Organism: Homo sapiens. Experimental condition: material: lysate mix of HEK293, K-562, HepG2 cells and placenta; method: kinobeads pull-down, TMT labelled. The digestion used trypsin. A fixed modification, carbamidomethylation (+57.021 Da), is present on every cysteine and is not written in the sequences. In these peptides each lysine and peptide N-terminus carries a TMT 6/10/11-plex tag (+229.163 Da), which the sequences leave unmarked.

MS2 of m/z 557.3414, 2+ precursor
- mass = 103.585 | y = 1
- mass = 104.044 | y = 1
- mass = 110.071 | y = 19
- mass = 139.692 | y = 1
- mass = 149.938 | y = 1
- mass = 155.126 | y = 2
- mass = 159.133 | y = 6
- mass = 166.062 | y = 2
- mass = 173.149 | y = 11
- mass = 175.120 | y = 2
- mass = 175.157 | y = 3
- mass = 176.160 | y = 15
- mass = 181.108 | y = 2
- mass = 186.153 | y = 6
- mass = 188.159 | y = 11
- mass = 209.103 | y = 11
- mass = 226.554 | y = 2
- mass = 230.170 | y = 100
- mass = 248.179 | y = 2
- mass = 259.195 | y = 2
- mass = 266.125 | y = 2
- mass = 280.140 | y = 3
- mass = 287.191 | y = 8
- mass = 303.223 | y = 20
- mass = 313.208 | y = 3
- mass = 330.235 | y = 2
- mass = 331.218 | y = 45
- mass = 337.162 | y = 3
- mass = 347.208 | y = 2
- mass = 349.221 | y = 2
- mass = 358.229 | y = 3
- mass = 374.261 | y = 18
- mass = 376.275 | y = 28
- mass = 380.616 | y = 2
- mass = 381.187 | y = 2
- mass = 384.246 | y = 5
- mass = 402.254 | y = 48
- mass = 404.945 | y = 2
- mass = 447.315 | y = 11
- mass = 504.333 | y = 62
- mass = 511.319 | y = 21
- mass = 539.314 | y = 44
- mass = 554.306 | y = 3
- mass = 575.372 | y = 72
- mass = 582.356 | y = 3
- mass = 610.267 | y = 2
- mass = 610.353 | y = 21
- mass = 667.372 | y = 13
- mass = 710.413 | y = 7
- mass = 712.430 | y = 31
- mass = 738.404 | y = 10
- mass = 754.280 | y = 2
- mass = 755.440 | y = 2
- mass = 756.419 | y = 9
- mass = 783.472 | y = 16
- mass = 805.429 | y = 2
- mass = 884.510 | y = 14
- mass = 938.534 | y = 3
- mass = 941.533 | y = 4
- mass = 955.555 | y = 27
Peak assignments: [(230.170, "tag ion"), (575.372, "y4"), (504.333, "y3"), (402.254, "b2"), (331.218, "b1"), (539.314, "b3"), (712.430, "y5"), (376.275, "y1"), (511.319, "a3"), (610.353, "b4"), (303.223, "a1"), (110.071, "imm(H)"), (374.261, "a2"), (783.472, "y6"), (667.372, "b5"), (447.315, "y2"), (209.103, "int. AH"), (738.404, "b6"), (710.413, "a6"), (384.246, "b2-H2O"), (337.162, "int. AHAG"), (582.356, "a4"), (280.140, "int. AHA"), (181.108, "int. AH-CO"), (266.125, "int. HAG")]
Best candidate: TAHAGAK
Confidence: 0.99
Other candidates: none found
Monoisotopic mass: 1112.6708 Da | Cleavages seen: 6 of 6 | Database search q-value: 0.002 | Observed mass: 1112.668 Da | Specificity: one end was not made by the enzyme | Order taken from the database: none